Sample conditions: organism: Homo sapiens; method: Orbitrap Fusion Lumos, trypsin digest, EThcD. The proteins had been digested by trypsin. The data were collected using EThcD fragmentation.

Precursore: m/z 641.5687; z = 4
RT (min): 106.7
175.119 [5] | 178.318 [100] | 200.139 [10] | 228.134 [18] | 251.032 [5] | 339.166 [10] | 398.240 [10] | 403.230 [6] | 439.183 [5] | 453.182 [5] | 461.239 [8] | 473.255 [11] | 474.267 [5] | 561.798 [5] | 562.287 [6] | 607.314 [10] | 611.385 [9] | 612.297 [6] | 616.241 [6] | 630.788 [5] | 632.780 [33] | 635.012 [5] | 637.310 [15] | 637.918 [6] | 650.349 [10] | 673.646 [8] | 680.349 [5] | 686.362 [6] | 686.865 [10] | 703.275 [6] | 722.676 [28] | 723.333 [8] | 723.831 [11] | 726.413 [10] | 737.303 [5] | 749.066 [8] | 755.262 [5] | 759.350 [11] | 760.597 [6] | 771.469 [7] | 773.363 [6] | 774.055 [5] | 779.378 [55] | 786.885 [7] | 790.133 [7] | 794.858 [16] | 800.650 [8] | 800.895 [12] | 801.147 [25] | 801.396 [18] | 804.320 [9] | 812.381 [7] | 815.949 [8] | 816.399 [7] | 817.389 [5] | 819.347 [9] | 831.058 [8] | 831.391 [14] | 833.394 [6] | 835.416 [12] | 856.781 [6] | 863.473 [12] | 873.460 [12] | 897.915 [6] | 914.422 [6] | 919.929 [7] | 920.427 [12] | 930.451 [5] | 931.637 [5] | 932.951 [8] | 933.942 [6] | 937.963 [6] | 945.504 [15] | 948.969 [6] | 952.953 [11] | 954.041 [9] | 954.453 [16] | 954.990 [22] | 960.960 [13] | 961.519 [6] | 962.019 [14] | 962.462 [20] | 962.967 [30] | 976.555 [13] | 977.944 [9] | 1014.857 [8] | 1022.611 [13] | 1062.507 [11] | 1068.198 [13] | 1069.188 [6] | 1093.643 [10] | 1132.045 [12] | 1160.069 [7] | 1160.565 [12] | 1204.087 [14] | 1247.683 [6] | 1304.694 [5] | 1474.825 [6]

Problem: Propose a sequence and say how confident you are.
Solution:
#1 NLGLPVDHIDVGGGLGVDYDGTHSR 99%

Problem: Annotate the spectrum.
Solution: 175.12 (y1), 200.14 (a2), 228.13 (b2), 398.24 (b4), 607.31 (b12-NH3²⁺), 611.39 (c6), 630.79 (z12²⁺), 637.31 (prec-NH3⁴⁺), 722.68 (y21³⁺), 726.41 (c7), 779.38 (y23³⁺), 794.86 (z16²⁺), 815.95 (c17²⁺), 819.35 (z7), 863.47 (c8), 873.46 (c18²⁺), 919.93 (z18²⁺), 920.43 (z18²⁺ M+1), 937.96 (b19-NH3²⁺), 954.99 (c19²⁺), 976.56 (c9), 1132.05 (z22²⁺), 1160.07 (c23²⁺), 1160.57 (z23²⁺), 1247.68 (c12), 1304.69 (c13)

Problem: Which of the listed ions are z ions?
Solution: z7, z12, z16, z18, z22 and z23.

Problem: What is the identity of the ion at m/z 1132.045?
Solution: The peak at m/z 1132.045 is assigned to z22²⁺, which represents the last 22 residues (LPVDHIDVGGGLGVDYDGTHSR), charge 2+.

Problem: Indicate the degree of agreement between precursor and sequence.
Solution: Since the calculated m/z is 641.5688, the error works out to -0.2 ppm.

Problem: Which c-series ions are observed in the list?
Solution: c6, c7, c8, c9, c12, c13, c17, c18, c19 and c23.